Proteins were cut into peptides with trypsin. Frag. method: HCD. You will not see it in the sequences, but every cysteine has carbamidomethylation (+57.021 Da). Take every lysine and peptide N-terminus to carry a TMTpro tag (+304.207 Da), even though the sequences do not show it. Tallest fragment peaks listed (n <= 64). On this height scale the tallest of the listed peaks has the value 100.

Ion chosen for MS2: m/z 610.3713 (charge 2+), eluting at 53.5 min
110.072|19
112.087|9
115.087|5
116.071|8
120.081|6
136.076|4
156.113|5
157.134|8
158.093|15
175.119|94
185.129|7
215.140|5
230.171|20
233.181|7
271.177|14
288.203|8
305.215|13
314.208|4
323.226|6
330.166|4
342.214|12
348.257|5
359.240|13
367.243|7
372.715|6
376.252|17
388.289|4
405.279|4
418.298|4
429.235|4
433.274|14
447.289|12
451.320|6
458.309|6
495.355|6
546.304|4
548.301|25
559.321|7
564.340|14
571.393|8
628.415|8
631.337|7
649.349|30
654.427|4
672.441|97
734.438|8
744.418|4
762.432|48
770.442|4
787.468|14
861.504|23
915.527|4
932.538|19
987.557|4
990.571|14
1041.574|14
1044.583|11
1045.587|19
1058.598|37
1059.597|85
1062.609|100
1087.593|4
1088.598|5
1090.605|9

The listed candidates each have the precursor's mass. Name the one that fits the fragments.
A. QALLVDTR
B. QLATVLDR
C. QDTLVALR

QDTLVALR, listed as C. b and y ions matched in the spectrum: 3 for A, 3 for B and 13 for C.

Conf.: high
Labelled peaks: 112.087 R-NH3 immonium, 157.134 internal AL-CO, 158.093 y1-NH3, 175.119 y1, 185.129 internal AL, 215.140 internal TL, 271.177 y2-NH3, 288.203 y2, 305.215 cleaved tag, 314.208 internal TLV, 330.166 internal DTL, 342.214 y3-NH3, 359.240 y3, 405.279 a1, 429.235 internal DTLV, 433.274 b1, 458.309 y4, 548.301 b2, 571.393 y5, 631.337 b3-H2O, 649.349 b3, 654.427 y6-H2O, 672.441 y6, 734.438 a4, 744.418 b4-H2O, 762.432 b4, 770.442 y7-NH3, 787.468 y7, 861.504 b5, 932.538 b6